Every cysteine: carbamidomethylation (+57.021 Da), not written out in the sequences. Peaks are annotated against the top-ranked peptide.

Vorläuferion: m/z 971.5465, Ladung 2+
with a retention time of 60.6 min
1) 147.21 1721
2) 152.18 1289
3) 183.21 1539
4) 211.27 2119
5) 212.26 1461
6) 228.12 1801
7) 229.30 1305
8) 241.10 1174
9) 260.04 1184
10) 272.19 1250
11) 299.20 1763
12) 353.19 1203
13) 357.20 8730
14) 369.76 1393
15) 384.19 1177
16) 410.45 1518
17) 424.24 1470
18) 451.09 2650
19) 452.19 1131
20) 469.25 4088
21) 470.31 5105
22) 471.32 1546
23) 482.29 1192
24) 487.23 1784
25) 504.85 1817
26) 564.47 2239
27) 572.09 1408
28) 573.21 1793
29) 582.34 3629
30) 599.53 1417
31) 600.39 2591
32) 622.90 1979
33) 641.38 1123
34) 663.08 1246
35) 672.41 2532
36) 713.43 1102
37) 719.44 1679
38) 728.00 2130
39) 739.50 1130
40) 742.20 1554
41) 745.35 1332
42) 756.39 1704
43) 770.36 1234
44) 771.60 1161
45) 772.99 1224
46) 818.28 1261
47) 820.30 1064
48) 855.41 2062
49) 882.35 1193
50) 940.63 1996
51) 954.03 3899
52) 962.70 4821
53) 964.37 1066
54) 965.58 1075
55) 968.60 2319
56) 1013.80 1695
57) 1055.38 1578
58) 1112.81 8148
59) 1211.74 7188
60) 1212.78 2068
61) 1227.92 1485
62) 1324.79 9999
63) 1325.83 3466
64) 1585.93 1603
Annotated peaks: y1 = 147.21, b3-18 = 228.12, b4-18 = 299.20, y3 = 357.20, y4 = 470.31, y4 isotope = 471.32, b6-18 = 487.23, y5-17 = 582.34, y5 = 599.53, b7-18 = 600.39, b13^2 = 622.90, y12^2 = 663.08, b14^2 = 672.41, b8-18 = 713.43, y13^2 = 719.44, y8 = 940.63, precursor-18^2 = 962.70, y10 = 1112.81, y11 = 1211.74, y11 isotope = 1212.78, y12 = 1324.79, y12 isotope = 1325.83, b16 = 1585.93
Candidates, best first:
1. SASASTIIVGDKNVELPIK | firm
PTMs: none; Chemical formula: C85H148N22O29; Theoretical neutral mass: 1941.0783 Da; Mass error: +0.1 ppm; Intensity explained: 54%; Bond coverage: 10 of 18; Organism: Methylorubrum extorquens; Observed mass: 1941.078 Da

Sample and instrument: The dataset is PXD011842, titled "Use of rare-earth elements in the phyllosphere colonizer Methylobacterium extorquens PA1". Source organism: Methylorubrum extorquens PA1. Sample details: strain: PA1; material: bacterial cells. Protease used: trypsin. MS/MS on Orbitrap Fusion, fragmentation by HCD. Low-resolution MS/MS; allow 0.5 m/z on fragment masses.